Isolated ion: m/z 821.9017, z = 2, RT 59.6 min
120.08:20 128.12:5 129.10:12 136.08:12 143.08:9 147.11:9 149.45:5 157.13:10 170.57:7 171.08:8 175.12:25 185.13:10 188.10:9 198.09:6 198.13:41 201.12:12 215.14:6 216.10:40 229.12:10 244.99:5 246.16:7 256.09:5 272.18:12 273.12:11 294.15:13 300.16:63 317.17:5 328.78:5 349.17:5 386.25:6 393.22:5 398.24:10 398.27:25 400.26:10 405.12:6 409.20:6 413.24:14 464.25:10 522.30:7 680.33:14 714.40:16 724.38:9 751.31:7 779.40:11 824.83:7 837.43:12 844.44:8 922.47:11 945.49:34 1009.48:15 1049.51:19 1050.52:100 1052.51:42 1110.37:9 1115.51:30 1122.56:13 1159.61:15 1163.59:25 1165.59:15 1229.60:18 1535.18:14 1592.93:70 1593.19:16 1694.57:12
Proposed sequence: NTGFTLTEVTDAVM(ox)K 0.99
Modified residues: oxidation on M14; Precursor mass error: -1.9 ppm; Bond coverage: 10 of 14
Annotation:
mz,ion
216.10,b2
945.49,y9-CH4SO
120.08,imm F
1159.61,y11-CH4SO
1009.48,y9
680.33,y6
294.15,y2
1122.56,y10
129.10,y1-H2O
779.40,y7
273.12,b3
464.25,y4
400.26,y4-CH4SO
147.11,y1
188.10,a2
844.44,y8-CH4SO
198.09,b2-H2O
393.22,y3
256.09,b3-NH3

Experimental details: Derived from Schistosoma mansoni. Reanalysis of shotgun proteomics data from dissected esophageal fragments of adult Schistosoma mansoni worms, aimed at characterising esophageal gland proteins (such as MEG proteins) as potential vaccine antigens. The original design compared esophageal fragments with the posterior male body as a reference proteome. Sample conditions: material: esophageal fragment of adult worm; time: adult, 45 days after mouse infection. Proteins were digested with trypsin. The mass spectrometer was Q Exactive HF.